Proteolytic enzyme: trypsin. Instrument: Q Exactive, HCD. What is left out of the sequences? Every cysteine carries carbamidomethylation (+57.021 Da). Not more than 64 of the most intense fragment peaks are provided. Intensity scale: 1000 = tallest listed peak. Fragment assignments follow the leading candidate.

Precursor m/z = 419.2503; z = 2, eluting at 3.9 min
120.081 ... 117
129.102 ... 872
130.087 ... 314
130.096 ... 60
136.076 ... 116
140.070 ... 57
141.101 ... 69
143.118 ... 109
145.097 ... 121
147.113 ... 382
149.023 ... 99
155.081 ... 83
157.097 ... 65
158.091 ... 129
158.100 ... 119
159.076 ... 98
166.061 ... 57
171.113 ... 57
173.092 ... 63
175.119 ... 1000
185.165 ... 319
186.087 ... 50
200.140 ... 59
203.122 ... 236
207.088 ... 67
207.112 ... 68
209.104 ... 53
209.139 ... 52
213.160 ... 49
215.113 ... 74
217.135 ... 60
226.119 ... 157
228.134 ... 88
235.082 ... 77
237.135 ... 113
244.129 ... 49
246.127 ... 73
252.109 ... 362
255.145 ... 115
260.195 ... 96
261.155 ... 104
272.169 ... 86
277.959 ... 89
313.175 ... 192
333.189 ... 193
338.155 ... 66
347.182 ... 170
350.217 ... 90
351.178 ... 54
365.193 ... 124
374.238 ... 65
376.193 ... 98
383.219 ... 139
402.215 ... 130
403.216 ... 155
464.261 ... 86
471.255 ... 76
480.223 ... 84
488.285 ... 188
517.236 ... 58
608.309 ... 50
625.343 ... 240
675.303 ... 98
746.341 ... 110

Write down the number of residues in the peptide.
A total of 7 residues.

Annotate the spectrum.
147.113: y1 +K
261.155: y2 +N
374.238: y3 +L
488.285: y4 +N
625.343: y5 +H
313.175: y5++
213.160: b2 +IV
350.217: b3 +H
464.261: b4 +N
129.102: y1-H2O
130.087: y1-NH3
244.129: y2-NH3
471.255: y4-NH3
608.309: y5-NH3
185.165: a2
351.178: int VHN
365.193: int HNL

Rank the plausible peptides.
IVHNLNK
Est. probability: 98%
Other contenders: none

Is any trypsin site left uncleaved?
Missed cleavages: none.

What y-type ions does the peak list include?
y1, y2, y3, y4 and y5.

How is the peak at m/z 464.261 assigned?
The peak at m/z 464.261 comes from b4, that is, the first 4 residues (IVHN), charge 1+.